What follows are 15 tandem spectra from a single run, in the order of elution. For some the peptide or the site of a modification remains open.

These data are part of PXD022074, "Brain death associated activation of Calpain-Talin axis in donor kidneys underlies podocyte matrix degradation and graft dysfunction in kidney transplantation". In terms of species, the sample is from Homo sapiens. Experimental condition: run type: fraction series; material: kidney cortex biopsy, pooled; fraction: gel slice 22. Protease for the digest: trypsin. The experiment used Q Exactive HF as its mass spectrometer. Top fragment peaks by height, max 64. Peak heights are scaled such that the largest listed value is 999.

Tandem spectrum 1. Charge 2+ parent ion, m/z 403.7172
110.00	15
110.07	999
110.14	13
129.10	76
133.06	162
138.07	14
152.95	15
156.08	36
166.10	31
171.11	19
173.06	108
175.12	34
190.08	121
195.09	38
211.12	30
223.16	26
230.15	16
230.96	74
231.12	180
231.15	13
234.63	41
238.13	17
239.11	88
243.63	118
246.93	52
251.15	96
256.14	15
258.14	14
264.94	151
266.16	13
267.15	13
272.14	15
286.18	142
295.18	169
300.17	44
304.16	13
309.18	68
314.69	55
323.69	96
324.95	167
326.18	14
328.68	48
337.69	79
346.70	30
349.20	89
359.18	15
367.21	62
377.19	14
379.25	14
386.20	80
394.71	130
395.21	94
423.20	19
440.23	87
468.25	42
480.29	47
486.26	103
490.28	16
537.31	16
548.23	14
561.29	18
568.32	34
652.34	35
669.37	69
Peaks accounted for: 110.07 is H immonium | 133.06 is y1 | 394.71 is p-18(2+) | 190.08 is y2 | 243.63 is b4-18(2+) | 173.06 is y2-17 | 486.26 is b4-18 | 251.15 is HL internal | 395.21 is p-17(2+) | 349.20 is b3-18 | 239.11 is b2 | 440.23 is y4 | 337.69 is b6(2+) | 669.37 is y6 | 309.18 is b5(2+) | 367.21 is b3 | 328.68 is b6-18(2+) | 480.29 is TKHL internal | 300.17 is b5-18(2+) | 652.34 is y6-17 | 568.32 is y5 | 211.12 is a2 | 223.16 is HL-28 internal | 423.20 is y4-17 | 171.11 is LG internal | 230.15 is TK internal | 326.18 is y6-18(2+) | 379.25 is KHL internal | 266.16 is KH internal
Putative peptide: HTKHLGN
Certainty: 0.95
Calculated mass: 805.4195 Da
Cleavages seen: 5 of 6
Organism: Homo sapiens
Measured neutral mass: 805.420 Da

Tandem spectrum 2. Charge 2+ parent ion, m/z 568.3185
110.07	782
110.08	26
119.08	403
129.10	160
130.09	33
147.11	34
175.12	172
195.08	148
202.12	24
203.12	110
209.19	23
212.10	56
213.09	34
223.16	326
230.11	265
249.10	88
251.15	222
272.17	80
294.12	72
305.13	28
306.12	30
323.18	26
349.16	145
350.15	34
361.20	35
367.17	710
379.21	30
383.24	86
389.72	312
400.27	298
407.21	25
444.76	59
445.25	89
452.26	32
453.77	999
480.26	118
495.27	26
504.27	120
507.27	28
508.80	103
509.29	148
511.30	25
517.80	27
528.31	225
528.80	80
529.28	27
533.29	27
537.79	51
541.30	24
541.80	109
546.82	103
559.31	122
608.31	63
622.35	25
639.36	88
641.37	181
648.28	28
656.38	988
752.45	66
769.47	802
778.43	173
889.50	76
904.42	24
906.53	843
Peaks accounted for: 453.77 is y7(2+) | 656.38 is y5 | 906.53 is y7 | 769.47 is y6 | 110.07 is H immonium | 367.17 is b3 | 223.16 is HI-28 internal | 400.27 is y3 | 230.11 is b2 | 251.15 is HI internal | 129.10 is y1-18 | 509.29 is y8-17(2+) | 349.16 is b3-18 | 559.31 is p-18(2+) | 480.26 is b4 | 445.25 is y7-17(2+) | 639.36 is y5-17 | 383.24 is y3-17 | 889.50 is y7-17 | 752.45 is y6-17 | 608.31 is b5 | 212.10 is b2-18 | 147.11 is y1 | 213.09 is b2-17 | 350.15 is b3-17 | 130.09 is y1-17 | 452.26 is a4 | 379.21 is QHI internal | 507.27 is QHIQ internal | 517.80 is y8(2+) | 495.27 is b8(2+) | 511.30 is y4-17 | 202.12 is a2
Putative peptide: TQHIQQPRK
Certainty: 0.99
Calculated mass: 1134.6258 Da
Cleavages seen: 7 of 8
Organism: Homo sapiens
Measured neutral mass: 1134.622 Da

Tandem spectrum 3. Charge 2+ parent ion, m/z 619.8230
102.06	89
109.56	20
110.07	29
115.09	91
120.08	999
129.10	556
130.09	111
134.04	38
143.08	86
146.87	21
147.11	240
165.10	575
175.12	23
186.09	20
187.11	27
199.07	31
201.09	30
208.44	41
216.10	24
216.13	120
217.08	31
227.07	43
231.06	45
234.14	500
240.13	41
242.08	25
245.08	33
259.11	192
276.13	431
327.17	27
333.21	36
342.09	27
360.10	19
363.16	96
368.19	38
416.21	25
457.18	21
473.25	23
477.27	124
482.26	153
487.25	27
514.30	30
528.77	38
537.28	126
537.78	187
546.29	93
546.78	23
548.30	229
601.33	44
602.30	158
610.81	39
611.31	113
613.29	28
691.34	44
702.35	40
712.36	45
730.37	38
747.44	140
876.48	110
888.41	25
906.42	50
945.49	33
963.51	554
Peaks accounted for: 120.08 is F immonium | 129.10 is y1-18 | 963.51 is y10 | 234.14 is y2 | 276.13 is b2 | 147.11 is y1 | 548.30 is y6 | 259.11 is b2-17 | 537.78 is y11-17(2+) | 482.26 is y10(2+) | 747.44 is y8 | 537.28 is y11-18(2+) | 477.27 is y5 | 216.13 is y2-18 | 611.31 is p-17(2+) | 130.09 is y1-17 | 876.48 is y9 | 363.16 is b3 | 546.29 is y11(2+) | 115.09 is AA-28 internal | 102.06 is E immonium | 143.08 is AA internal | 601.33 is y7-18 | 691.34 is b6 | 333.21 is y3 | 945.49 is y10-18 | 217.08 is SE internal | 199.07 is SE-18 internal | 187.11 is SV internal | 416.21 is SEKA internal | 888.41 is b9-18 | 216.10 is QS internal | 473.25 is y10-18(2+)
Putative peptide: FQSEKAAGSVSK
Certainty: 0.99
Calculated mass: 1237.6303 Da
Cleavages seen: 9 of 11
Organism: Homo sapiens
Measured neutral mass: 1237.631 Da

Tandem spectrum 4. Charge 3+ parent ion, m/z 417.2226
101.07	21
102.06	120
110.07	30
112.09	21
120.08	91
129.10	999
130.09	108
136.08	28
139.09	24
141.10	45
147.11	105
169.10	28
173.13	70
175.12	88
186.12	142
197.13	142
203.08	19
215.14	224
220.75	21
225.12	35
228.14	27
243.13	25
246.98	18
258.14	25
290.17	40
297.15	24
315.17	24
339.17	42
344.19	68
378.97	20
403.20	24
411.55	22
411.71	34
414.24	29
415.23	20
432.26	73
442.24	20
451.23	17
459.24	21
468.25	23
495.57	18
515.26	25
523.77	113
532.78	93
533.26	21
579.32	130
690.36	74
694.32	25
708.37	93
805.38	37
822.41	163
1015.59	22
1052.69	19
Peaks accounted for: 129.10 is y1-18 | 822.41 is y6 | 186.12 is b2 | 579.32 is y4 | 102.06 is E immonium | 523.77 is y8-18(2+) | 130.09 is y1-17 | 147.11 is y1 | 708.37 is y5 | 532.78 is y8(2+) | 120.08 is F immonium | 690.36 is y5-18 | 432.26 is y3 | 290.17 is y4(2+) | 805.38 is y6-17 | 411.71 is y6(2+) | 414.24 is y3-18 | 169.10 is b2-17 | 228.14 is LN internal | 258.14 is y2-18 | 315.17 is b3 | 297.15 is b3-18 | 403.20 is y6-17(2+) | 468.25 is y7(2+) | 411.55 is p-17(3+) | 459.24 is y7-18(2+) | 112.09 is R-17 immonium | 415.23 is y3-17
Putative peptide: GKELNEFREK
Certainty: 0.99
Calculated mass: 1248.6463 Da
Cleavages seen: 7 of 9
Organism: Homo sapiens
Measured neutral mass: 1248.646 Da

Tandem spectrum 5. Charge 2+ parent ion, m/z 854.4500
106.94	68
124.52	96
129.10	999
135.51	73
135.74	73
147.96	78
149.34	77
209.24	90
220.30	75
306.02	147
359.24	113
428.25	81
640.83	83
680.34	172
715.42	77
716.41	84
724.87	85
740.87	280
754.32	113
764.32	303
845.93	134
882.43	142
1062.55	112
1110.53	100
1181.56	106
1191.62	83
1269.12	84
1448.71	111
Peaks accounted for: 740.87 is y13(2+) | 882.43 is y7 | 845.93 is p-17(2+) | 754.32 is y6 | 1181.56 is y10 | 1110.53 is y9 | 640.83 is y11(2+) | 428.25 is b4
Putative peptide: KVAEVALDKGC(cam)SQFR
Certainty: 0.90
Calculated mass: 1706.8774 Da
Cleavages seen: 6 of 14
Organism: Homo sapiens
Measured neutral mass: 1706.885 Da

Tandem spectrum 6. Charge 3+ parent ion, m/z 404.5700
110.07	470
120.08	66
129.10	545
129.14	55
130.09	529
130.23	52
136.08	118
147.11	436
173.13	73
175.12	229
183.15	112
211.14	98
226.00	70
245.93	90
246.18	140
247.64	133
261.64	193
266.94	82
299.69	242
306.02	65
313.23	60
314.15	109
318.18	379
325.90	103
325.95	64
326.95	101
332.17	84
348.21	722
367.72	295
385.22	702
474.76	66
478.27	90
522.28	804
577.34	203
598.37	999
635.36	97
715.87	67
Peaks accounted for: 522.28 is b4 | 385.22 is b3 | 129.10 is y1-18 | 130.09 is y1-17 | 110.07 is H immonium | 147.11 is y1 | 318.18 is b5(2+) | 367.72 is b6(2+) | 577.34 is y5 | 261.64 is b4(2+) | 246.18 is y2 | 635.36 is b5 | 478.27 is y4 | 474.76 is b8-18(2+)
Putative peptide: RLDHIVMTVK
Certainty: 0.99
Calculated mass: 1210.6856 Da
Cleavages seen: 6 of 9
Organism: Homo sapiens
Measured neutral mass: 1210.688 Da

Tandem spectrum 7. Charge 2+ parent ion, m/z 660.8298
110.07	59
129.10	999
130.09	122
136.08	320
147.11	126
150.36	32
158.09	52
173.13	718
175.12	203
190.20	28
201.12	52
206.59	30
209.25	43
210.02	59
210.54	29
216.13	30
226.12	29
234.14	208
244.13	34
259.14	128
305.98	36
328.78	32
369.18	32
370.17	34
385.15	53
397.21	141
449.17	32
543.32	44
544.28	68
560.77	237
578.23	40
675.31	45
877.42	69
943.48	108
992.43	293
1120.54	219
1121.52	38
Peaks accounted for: 129.10 is y1-18 | 173.13 is a2 | 136.08 is Y immonium | 992.43 is y8 | 560.77 is y9(2+) | 1120.54 is y9 | 234.14 is y2 | 397.21 is y3 | 147.11 is y1 | 130.09 is y1-17 | 877.42 is y7 | 544.28 is y4 | 201.12 is b2 | 675.31 is y5 | 244.13 is KD internal | 449.17 is DTTM internal | 216.13 is y2-18
Putative peptide: SIKDTTMFYSK
Certainty: 0.99
Calculated mass: 1319.6431 Da
Cleavages seen: 8 of 10
Organism: Homo sapiens
Measured neutral mass: 1319.645 Da

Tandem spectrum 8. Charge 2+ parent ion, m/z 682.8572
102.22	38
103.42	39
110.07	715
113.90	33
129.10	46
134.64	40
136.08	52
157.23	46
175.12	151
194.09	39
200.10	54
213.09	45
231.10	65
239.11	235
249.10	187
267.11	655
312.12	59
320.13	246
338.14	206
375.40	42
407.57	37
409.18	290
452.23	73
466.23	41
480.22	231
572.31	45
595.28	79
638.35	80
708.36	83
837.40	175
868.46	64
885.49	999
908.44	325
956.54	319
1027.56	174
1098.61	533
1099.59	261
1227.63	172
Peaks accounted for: 885.49 is y9 | 110.07 is H immonium | 267.11 is b2 | 1098.61 is y12 | 956.54 is y10 | 409.18 is b4 | 320.13 is b3-18 | 239.11 is a2 | 480.22 is b5 | 338.14 is b3 | 249.10 is b2-18 | 1027.56 is y11 | 1227.63 is y13 | 175.12 is y1 | 452.23 is a5 | 868.46 is y9-17 | 200.10 is AGA internal | 572.31 is y5-17
Putative peptide: HEAAAPAGAPLGFR
Certainty: 0.90
Calculated mass: 1363.6997 Da
Cleavages seen: 6 of 13
Organism: Homo sapiens
Measured neutral mass: 1363.700 Da

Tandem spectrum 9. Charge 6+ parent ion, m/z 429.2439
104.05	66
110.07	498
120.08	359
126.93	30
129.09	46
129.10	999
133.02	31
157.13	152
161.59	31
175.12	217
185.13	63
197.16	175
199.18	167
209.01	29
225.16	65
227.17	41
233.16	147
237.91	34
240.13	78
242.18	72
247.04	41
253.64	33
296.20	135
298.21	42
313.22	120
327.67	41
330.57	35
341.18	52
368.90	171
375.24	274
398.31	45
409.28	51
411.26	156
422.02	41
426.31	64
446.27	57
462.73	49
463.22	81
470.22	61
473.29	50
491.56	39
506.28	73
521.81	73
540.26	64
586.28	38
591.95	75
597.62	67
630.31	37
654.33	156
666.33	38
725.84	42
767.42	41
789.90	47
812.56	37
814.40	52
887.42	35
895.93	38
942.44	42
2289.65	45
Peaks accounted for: 110.07 is H immonium | 375.24 is y3 | 175.12 is y1 | 296.20 is b3-17 | 313.22 is b3 | 463.22 is y8-17(2+) | 506.28 is y4 | 242.18 is b2 | 597.62 is y15(3+) | 104.05 is M immonium | 225.16 is b2-17 | 426.31 is b4 | 540.26 is y9(2+) | 470.22 is PDKE internal | 814.40 is y7 | 341.18 is KPD internal | 409.28 is b4-17 | 462.73 is y8-18(2+) | 789.90 is y13(2+) | 398.31 is a4 | 942.44 is y8 | 298.21 is IAL internal | 725.84 is y12(2+) | 895.93 is y15(2+) | 887.42 is y15-17(2+)
Putative peptide: KIALLLKPDKEIEHQGNHMTVR
Certainty: 0.99
Calculated mass: 2569.4163 Da
Cleavages seen: 12 of 21
Organism: Homo sapiens
Measured neutral mass: 2569.420 Da

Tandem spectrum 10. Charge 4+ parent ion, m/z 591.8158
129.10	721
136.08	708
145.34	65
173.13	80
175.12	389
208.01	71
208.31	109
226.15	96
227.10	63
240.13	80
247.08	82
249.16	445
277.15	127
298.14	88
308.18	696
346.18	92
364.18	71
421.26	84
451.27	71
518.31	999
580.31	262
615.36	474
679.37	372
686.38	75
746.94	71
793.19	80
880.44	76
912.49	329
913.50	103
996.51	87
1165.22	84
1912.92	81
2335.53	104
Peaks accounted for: 518.31 is y4 | 136.08 is Y immonium | 308.18 is y5(2+) | 615.36 is y5 | 249.16 is a2 | 175.12 is y1 | 679.37 is y12(2+) | 912.49 is y8 | 277.15 is b2 | 226.15 is PK internal | 346.18 is b3-18 | 298.14 is PEA internal | 421.26 is y3 | 880.44 is y15(2+) | 364.18 is b3 | 227.10 is PE internal
Putative peptide: IYSLKIEC(cam)GPKYPEAPPFVR
Certainty: 0.90
Calculated mass: 2363.2348 Da
Cleavages seen: 9 of 19
Organism: Homo sapiens
Measured neutral mass: 2363.234 Da

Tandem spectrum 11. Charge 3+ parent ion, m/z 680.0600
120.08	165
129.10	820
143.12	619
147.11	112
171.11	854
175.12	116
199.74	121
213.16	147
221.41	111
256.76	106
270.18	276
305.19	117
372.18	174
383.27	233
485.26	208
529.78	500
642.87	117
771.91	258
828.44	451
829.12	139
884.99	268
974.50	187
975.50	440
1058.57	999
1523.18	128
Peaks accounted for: 1058.57 is y9 | 171.11 is b2 | 143.12 is a2 | 529.78 is y9(2+) | 270.18 is b3 | 884.99 is y15(2+) | 771.91 is y13(2+) | 383.27 is b4 | 485.26 is LLEE internal | 372.18 is LEE internal | 213.16 is IV internal | 642.87 is y11(2+) | 175.12 is y1
Putative peptide: GIVLLEELLPKGSKEEQR
Certainty: 0.90
Calculated mass: 2037.1470 Da
Cleavages seen: 7 of 17
Organism: Homo sapiens
Measured neutral mass: 2037.158 Da

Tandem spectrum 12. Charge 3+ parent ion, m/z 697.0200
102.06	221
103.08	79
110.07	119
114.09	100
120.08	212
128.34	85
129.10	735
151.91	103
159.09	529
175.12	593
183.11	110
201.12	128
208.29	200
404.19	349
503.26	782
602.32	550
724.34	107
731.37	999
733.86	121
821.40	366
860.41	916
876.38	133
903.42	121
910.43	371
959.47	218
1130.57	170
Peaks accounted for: 731.37 is y6 | 860.41 is y7 | 503.26 is y4 | 175.12 is y1 | 602.32 is y5 | 159.09 is W immonium | 404.19 is y3 | 102.06 is E immonium | 959.47 is y8 | 1130.57 is b9
Putative peptide: LKWMQSELNVEEVVNDR
Certainty: 0.90
Calculated mass: 2088.0310 Da
Cleavages seen: 7 of 16
Organism: Homo sapiens
Measured neutral mass: 2088.038 Da

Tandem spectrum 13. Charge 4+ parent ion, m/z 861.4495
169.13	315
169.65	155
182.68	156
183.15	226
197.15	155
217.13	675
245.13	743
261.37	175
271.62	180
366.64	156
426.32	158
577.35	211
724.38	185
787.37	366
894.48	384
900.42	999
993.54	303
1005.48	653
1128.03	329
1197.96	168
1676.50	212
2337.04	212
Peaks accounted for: 900.42 is y16(2+) | 1005.48 is y18(2+) | 894.48 is b9 | 787.37 is y14(2+) | 993.54 is b10
Putative peptide: AVVHGILM(ox)GVPVPFPIPEPDGC(cam)KSGINC(cam)PIQK
Certainty: 0.60
Measured neutral mass: 3441.769 Da

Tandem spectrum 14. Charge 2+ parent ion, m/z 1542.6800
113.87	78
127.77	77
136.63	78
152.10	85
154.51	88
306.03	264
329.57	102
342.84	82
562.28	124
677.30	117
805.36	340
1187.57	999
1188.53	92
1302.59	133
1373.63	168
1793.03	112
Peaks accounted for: 1187.57 is y9 | 805.36 is y6 | 1373.63 is y11 | 1302.59 is y10 | 562.28 is y4 | 677.30 is y5
Putative peptide: DAANC(cam)WTSLLESEYAADPWVQDQMQR
Certainty: 0.60
Measured neutral mass: 3083.345 Da

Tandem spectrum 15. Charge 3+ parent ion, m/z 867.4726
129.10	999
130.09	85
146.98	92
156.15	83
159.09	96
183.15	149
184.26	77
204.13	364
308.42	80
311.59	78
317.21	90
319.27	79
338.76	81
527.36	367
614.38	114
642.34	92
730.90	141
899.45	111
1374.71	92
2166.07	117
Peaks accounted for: 129.10 is y1-18 | 527.36 is y5 | 204.13 is y2 | 730.90 is y13(2+) | 614.38 is y6 | 899.45 is b8 | 159.09 is W immonium | 642.34 is b6 | 317.21 is y3 | 130.09 is y1-17
Putative peptide: KVEGDIWALQKDVEDFLSPLLGK
Certainty: 0.90
Calculated mass: 2599.3898 Da
Cleavages seen: 7 of 22
Organism: Homo sapiens
Measured neutral mass: 2599.396 Da